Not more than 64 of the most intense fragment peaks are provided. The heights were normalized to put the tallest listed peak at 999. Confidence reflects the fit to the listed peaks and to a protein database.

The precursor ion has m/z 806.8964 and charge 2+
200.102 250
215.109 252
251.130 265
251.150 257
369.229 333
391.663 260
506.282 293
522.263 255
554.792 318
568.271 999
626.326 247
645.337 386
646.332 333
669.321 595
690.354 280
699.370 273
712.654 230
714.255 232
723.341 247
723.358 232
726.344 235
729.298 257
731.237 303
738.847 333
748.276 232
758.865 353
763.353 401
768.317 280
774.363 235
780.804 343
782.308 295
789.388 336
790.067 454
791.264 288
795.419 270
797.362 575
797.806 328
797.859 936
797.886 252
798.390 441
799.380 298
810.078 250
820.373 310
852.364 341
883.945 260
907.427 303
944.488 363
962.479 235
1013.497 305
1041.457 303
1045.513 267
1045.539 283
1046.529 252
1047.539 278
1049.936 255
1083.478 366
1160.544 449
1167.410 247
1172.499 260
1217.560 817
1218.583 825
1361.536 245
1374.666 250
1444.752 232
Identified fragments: [(200.102, "internal AAG"), (568.271, "b7"), (645.337, "y6"), (669.321, "b8"), (726.344, "b9"), (774.363, "y7"), (797.886, "p-H2O++"), (798.390, "p-NH3++"), (944.488, "y9"), (1045.539, "y10"), (1083.478, "b12"), (1160.544, "y11"), (1217.560, "y12")]
Rank 1: PAAGVGDTGIEDANAVR
How sure: secure, 99%
Mods: none
Formula: C66H109N21O26
Monoisotopic mass: 1611.7853 Da
Mass error: -4.3 ppm
Cleavages seen: 8 of 16
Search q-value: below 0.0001
Source protein: Sialic acid-binding Ig-like lectin 9 (SIGLEC9, Q9Y336)
Protein's organism: Homo sapiens
Precursor neutral mass: 1611.778 Da
Order not shown by the fragments: P1-V5, A13-R17

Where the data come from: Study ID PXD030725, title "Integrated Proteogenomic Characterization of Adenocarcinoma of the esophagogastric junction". organism=Homo sapiens. Sample conditions: material: esophagogastric junction tissue. The protease used was trypsin. Acquisition was done on autoflex.